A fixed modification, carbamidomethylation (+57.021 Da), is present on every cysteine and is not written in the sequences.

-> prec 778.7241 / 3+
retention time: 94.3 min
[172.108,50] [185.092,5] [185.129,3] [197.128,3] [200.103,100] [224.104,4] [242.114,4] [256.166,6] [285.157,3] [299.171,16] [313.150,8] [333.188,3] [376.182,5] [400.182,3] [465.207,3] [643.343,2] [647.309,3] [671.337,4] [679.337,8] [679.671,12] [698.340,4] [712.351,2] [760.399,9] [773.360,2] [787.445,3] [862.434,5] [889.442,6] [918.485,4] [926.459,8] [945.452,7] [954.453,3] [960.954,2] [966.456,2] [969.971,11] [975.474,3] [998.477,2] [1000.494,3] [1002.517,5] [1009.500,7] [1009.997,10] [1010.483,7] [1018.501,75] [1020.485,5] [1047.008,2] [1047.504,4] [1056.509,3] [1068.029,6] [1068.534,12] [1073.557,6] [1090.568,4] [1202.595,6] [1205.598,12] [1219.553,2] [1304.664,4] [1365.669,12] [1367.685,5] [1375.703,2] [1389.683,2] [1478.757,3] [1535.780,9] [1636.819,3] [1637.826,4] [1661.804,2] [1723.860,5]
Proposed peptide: no confident match
Observed mass: 2333.150 Da

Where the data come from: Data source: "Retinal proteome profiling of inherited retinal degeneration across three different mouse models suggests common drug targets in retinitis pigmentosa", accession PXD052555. The sample was sourced from Mus musculus. Retinal proteomes of inherited retinal degeneration mouse models were compared with age- and sex-matched wild-type mice to find shared disease pathways and possible drug targets in retinitis pigmentosa. This set holds the rd10 cohort reared in darkness to postnatal day 28, then moved to cyclic light and sampled at postnatal day 38, with 6 rd10 and 6 wild-type retinas analysed by data-dependent acquisition. Recorded for this sample: material: retina; genotype: Pde6b rd10 homozygous; health: retinitis pigmentosa model; time: postnatal day 38; setting: dark rearing to postnatal day 28, then cyclic light rearing for 9 days; sex: male. Proteins were proteolysed with trypsin. The spectra come from Q Exactive, and fragmentation was by HCD.